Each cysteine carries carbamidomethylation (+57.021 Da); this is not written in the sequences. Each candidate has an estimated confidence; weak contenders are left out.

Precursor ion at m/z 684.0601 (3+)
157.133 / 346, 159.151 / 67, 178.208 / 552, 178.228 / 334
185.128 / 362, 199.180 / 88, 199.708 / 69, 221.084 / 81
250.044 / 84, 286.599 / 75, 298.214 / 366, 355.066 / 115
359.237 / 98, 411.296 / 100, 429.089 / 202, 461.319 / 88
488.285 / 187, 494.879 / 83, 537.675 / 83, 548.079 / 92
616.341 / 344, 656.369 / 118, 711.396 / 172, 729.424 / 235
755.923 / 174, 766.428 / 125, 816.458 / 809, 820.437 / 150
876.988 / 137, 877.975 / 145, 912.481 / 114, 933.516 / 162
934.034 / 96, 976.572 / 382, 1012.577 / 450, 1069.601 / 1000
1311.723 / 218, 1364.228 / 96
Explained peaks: 359.237 y3 +AIR | 488.285 y4 +E | 616.341 y5 +Q | 729.424 y6 +L | 816.458 y7 +S | 1012.577 y9 +PV | 1069.601 y10 +G | 1311.723 y11 +K[+114.0429] | 656.369 y11 2+ | 755.923 y13 2+ +AQ | 820.437 y14 2+ +E | 876.988 y15 2+ +L | 933.516 y16 2+ +L | 185.128 b2 +AL | 298.214 b3 +L | 411.296 b4 +L | 711.396 y12-H2O 2+ | 157.133 a2
Rank 1: ALLLEAQK[+114.0429]GPVSLQEAIR
Estimated probability: 0.99
Theoretical neutral mass: 2049.1582 Da | Explained intensity: 65% | Cleavages seen: 12 of 17 | Protein match: Mitochondrial potassium channel (CCDC51, Q96ER9) | Position in protein: 232-249 | Observed mass: 2049.158 Da

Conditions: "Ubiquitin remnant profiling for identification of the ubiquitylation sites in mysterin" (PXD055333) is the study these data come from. The sample was prepared from Homo sapiens. Sample details: strain: HEK293T; material: cells; genotype: mysterin ATPase mutant (K2426A/K2775A) overexpression; extract: K-ε-GG ubiquitin remnant peptide enrichment. Proteolysis was carried out with trypsin. The fragmentation method was HCD, and the measurements were made on Orbitrap Fusion Lumos.